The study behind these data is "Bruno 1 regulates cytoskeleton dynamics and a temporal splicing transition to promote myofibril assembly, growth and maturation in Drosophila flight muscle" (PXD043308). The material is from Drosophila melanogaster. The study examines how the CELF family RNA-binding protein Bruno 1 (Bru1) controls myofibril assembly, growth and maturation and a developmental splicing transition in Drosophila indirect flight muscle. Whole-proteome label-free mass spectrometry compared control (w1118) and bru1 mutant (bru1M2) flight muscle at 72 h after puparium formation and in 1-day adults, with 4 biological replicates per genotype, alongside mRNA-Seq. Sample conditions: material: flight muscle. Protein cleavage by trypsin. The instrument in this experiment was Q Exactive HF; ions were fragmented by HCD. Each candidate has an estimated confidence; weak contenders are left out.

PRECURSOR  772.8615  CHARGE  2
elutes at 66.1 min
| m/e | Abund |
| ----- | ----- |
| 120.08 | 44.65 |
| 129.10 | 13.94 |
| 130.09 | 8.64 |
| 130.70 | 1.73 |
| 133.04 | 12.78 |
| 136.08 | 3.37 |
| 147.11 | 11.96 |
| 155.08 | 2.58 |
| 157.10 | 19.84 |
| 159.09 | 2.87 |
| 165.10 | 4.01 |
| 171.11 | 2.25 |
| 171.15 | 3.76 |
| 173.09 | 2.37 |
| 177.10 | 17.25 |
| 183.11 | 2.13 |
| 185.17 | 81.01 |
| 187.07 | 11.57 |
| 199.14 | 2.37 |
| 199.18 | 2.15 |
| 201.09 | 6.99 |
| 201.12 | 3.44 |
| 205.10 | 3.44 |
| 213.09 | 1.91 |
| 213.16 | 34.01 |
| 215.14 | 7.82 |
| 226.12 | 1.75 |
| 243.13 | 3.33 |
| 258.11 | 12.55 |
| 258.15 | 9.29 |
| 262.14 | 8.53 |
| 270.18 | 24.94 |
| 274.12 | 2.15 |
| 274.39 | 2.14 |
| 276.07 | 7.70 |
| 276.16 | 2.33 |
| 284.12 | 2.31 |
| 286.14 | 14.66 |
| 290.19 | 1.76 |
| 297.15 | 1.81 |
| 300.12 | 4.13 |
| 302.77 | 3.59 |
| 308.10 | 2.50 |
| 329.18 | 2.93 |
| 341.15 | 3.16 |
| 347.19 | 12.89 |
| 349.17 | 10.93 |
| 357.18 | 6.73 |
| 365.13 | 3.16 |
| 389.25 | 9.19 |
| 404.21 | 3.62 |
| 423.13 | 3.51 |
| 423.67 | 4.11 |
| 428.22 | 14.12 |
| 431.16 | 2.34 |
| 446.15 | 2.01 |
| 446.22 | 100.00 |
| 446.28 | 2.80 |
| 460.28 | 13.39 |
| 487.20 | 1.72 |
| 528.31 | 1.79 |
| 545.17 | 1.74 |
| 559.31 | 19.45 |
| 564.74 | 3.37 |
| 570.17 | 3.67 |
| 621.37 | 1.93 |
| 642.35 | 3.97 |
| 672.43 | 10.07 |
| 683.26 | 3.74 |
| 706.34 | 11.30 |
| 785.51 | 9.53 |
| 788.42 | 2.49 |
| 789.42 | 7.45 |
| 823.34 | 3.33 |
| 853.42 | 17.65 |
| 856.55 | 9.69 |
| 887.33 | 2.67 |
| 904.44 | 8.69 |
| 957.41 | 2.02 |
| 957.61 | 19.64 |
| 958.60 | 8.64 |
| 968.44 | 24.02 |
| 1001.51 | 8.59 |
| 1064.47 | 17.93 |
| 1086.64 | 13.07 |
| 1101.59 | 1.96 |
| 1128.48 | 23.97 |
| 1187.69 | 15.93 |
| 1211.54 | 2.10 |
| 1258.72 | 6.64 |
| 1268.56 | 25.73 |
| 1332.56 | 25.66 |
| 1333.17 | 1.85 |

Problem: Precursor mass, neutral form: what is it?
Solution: Taking the proton mass 1.00728 off the m/z and then multiplying by 2 gives 1543.708 Da.

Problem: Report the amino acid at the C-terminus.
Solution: Lysine, K.

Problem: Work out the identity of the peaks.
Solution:
ion	m/z
y4	446.22
a2	185.17
immonium F	120.08
b2	213.16
y11-64	1268.56
y11	1332.56
b3	270.18
y8	968.44
y9	1128.48
y5	559.31
y9-64	1064.47
y7	853.42
int. GF-28	177.10
y4-18	428.22
y1-18	129.10
immonium C(cam)	133.04
y1	147.11
y6	706.34
y3	349.17
y8-64	904.44
y1-17	130.09
y2	262.14
int. C(+57.02)D	276.07
y7-64	789.42
int. PSD	300.12
y6-64	642.35
int. C(+57.02)DFM(+15.99)	570.17
int. FC(+57.02)D	423.13
int. GF	205.10
y9^2	564.74
int. GFC(+57.02)	365.13
int. FC(+57.02)	308.10
int. LG	171.11
y10-64	1211.54

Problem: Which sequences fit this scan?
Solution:
  VLGFC(+57.02)DFM(+15.99)LPSDK | confident
Likely co-fragmented peptide: VGEATETALIVLAEK, charge 2, m/z 772.44; its peaks: b2 157.10, y2 276.16, b3 286.14, y3 347.19, b4 357.18, y4 460.28, y6 672.43, y7 785.51, y8 856.55, y10 1086.64, y11 1187.69